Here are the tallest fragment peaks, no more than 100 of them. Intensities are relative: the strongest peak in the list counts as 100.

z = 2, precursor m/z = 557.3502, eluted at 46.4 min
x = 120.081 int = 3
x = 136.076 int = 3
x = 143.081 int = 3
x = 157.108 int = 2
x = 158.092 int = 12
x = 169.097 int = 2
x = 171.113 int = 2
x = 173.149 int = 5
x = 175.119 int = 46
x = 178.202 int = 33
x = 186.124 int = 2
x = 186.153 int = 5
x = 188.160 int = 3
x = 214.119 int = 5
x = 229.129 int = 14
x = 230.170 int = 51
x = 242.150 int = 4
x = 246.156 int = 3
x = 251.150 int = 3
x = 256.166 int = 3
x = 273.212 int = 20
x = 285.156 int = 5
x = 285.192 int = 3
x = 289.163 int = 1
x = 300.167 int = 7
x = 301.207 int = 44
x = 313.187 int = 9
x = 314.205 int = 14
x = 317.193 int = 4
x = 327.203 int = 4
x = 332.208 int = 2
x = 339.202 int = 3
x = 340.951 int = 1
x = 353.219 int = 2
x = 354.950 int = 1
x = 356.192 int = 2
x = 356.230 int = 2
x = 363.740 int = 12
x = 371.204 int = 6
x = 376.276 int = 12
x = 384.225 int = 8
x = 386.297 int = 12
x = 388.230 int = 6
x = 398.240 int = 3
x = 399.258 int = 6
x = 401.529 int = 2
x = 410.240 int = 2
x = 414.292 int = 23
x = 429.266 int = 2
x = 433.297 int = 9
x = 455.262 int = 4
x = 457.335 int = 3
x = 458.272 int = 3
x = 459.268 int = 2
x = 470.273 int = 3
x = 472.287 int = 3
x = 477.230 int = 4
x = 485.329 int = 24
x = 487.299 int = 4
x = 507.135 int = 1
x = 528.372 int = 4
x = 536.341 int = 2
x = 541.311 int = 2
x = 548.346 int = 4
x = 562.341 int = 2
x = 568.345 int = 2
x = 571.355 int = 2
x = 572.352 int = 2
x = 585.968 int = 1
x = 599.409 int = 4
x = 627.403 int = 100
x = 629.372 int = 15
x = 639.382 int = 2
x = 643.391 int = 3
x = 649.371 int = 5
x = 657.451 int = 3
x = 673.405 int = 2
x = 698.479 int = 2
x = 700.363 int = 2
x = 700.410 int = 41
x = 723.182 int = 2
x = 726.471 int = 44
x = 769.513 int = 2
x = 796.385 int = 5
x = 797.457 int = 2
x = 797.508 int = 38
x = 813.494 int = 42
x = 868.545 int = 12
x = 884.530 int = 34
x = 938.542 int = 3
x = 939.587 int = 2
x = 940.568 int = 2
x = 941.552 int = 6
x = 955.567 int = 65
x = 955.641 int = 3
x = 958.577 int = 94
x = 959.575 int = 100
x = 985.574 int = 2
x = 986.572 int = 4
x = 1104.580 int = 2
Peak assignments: y1 +R = 175.12, y2 +A = 246.16, y3 +A = 317.19, y4 +A = 388.23, y5 +V = 487.30, y7 +AA = 629.37, y8 +A = 700.41, y9 +I = 813.49, b1 +[TMT6plex]-A = 301.21, b2 +I = 414.29, b3 +A = 485.33, b5 +AA = 627.40, b6 +V = 726.47, b7 +A = 797.51, b8 +A = 868.55, b9 +A = 939.59, y1-H2O = 157.11, y1-NH3 = 158.09, y2-NH3 = 229.13, y3-NH3 = 300.17, y4-NH3 = 371.20, y5-NH3 = 470.27, y6-NH3 = 541.31, a1 = 273.21, a2 = 386.30, a3 = 457.34, a5 = 599.41, a6 = 698.48, a7 = 769.51, p-H2O++ = 548.35, internal AA = 143.08, internal AV = 171.11, internal AAA = 214.12, internal AAV = 242.15, internal IAA = 256.17, internal AAAV = 313.19, internal IAAA = 327.20, tag ion = 230.17
Candidate peptides:
1) [TMT6plex]-AIAAAVAAAR: 99%
Formula: C46[13C]4H89N14[15N]O13
Mass error: -0.9 ppm
Intensity explained: 55%
Protein: Aldehyde oxidase 3 (Aox3, G3X982)
Observed mass: 1112.686 Da
Cleavage: one end was not made by the enzyme
Order taken from the database: none

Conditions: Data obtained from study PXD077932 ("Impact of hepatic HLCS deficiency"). The sample derives from Mus musculus. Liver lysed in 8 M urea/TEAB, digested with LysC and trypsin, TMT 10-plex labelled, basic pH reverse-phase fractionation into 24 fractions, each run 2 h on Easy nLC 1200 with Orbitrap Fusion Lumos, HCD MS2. Sample details: run type: fraction series; material: liver; genotype: Hlcs floxed; time: 24 h fasted; tmt mix: eGFP-injected control and iCre-injected Hlcs liver knockout; fraction: 10. Digested with trypsin. The instrument in this experiment was Orbitrap Fusion Lumos; ions were fragmented by HCD.